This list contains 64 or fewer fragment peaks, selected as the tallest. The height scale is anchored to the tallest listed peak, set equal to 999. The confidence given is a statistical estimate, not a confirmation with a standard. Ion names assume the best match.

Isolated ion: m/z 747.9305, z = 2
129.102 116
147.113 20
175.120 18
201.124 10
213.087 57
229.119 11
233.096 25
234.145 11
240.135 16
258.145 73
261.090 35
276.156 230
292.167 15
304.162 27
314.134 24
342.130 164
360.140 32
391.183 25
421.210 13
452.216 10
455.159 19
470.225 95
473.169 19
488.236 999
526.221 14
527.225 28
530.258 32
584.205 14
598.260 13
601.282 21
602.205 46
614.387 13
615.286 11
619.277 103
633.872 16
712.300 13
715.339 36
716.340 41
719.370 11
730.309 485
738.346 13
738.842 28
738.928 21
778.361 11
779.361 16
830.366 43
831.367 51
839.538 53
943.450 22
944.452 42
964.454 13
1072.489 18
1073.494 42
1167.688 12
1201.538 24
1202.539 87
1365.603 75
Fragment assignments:
147.113,y1
276.156,y2
614.387,y5
839.538,y7
1167.688,y10
633.872,y11++
229.119,b2
129.102,y1-H2O
258.145,y2-H2O
201.124,a2
738.928,parent-H2O++
Assignment: EVVDNVPKPIKEK (90%)
Chemical formula: C67H115N17O21 | Theoretical neutral mass: 1493.8453 Da | Precursor error: +0.7 ppm | Explained intensity: 16% | Precursor neutral mass: 1493.846 Da

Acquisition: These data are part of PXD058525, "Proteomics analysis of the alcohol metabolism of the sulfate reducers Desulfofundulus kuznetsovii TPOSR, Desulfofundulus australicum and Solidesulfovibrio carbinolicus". The protein sample was treated with trypsin for digestion. For these measurements the instrument was Orbitrap Exploris 480 and fragmentation was done by HCD.